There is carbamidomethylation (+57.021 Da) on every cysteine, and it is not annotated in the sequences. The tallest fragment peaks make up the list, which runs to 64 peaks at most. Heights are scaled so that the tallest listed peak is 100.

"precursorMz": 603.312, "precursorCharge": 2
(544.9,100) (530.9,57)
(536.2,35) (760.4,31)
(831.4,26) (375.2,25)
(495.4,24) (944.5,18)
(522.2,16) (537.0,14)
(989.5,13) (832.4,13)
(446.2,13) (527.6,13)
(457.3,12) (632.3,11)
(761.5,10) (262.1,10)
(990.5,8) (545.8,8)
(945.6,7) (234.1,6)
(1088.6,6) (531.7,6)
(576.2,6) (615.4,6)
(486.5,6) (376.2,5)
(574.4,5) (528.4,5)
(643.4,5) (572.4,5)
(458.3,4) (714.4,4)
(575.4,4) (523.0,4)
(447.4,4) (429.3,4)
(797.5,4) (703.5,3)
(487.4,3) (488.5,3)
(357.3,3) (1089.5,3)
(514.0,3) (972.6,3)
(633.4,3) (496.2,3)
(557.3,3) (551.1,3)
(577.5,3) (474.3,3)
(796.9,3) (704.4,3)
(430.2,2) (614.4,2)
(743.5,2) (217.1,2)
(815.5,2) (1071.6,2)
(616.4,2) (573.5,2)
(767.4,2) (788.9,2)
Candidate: NFLAGEKDNVV
Confidence in the match: secure
PTMs: none
Theoretical neutral mass: 1204.6088 Da
Intensity explained: 58%
Bonds covered: 7 of 10
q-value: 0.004
Specificity: one end was not made by the enzyme
Fragment matches: y2 = 217.1 | a2 = 234.1 | b2 = 262.1 | b3-H2O = 357.3 | b3 = 375.2 | b3+i = 376.2 | y4 or b4 = 446.2 | b9²⁺ = 495.4 | b10²⁺ = 544.9 | y5-NH3 = 557.3 | y5 = 574.4 | b6-H2O = 614.4 | b6-NH3 = 615.4 | b6-NH3+i = 616.4 | b6 = 632.3 | b6+i = 633.4 | y6 = 703.5 | y7 = 760.4 | y7+i = 761.5 | y8 = 831.4 | y8+i = 832.4 | y9 = 944.5 | y9+i = 945.6 | b9 = 989.5 | b9+i = 990.5 | b10-NH3 = 1071.6 | b10 = 1088.6 | b10+i = 1089.5

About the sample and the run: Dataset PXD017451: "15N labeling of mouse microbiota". The study follows the in vivo turnover of gut microbiota proteins in mice by feeding a 15N-labelled diet and collecting stool over 10 time points. Heavy-labelled samples were mixed 1:1 with an unlabelled day 0 reference and analysed by metaproteomics with protein stable isotope probing. Conditions of this sample: organism: Mus musculus gut microbiota; material: stool; treatment: 15N-labelled diet; mixture: labelled sample plus unlabelled day 0 reference. Proteolysis: trypsin. Instrument and fragmentation method: LTQ Orbitrap Elite, CID. Fragments were measured at unit resolution, so match them within 0.5 m/z.